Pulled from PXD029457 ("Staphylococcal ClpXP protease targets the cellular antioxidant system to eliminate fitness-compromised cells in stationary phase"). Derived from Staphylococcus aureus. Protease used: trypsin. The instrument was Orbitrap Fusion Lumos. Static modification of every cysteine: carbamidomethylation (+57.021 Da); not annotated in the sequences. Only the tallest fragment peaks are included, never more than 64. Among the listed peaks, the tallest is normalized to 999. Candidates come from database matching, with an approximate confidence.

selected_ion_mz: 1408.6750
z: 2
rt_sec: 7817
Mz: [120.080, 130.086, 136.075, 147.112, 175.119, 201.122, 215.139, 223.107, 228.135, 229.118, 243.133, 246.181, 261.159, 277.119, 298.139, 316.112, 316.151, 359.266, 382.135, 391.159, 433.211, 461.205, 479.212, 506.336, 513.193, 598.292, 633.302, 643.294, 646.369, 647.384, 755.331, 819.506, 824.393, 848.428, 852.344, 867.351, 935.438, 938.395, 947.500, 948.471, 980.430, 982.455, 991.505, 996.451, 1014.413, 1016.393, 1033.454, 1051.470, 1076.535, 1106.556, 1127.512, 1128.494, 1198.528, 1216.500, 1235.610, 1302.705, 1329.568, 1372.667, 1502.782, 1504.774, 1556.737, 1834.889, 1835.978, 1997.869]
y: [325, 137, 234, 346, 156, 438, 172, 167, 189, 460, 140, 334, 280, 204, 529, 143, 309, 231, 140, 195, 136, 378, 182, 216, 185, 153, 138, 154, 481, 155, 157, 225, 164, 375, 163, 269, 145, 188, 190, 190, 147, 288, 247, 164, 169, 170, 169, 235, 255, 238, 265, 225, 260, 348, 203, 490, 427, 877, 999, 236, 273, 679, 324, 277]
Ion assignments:
147.112 → y1
246.181 → y2
359.266 → y3
506.336 → y4
819.506 → y7
1106.556 → y10
1235.610 → y11
1372.667 → y12
1834.889 → y16
229.118 → b2
316.151 → b3
479.212 → b4
755.331 → b6
982.455 → b8
1997.869 → b17
130.086 → y1-NH3
298.139 → b3-H2O
461.205 → b4-H2O
852.344 → b7-NH3
1127.512 → b9-H2O
1128.494 → b9-NH3
201.122 → a2
215.139 → internal-EL-CO
228.135 → internal-NI
243.133 → internal-EL
261.159 → internal-LF
277.119 → internal-FE
316.112 → internal-DAE
382.135 → internal-HED
391.159 → internal-FEN
120.080 → immonium F
136.075 → immonium Y
Best match: DISYFENIYDALHEDGDAELFLVK
Posterior probability: 0.99
Modified residues: none; Chemical formula: C129H186N28O43; Calculated mass: 2815.3229 Da; Mass error: +4.5 ppm; Matched intensity: 53%; Cleavages seen: 13 of 23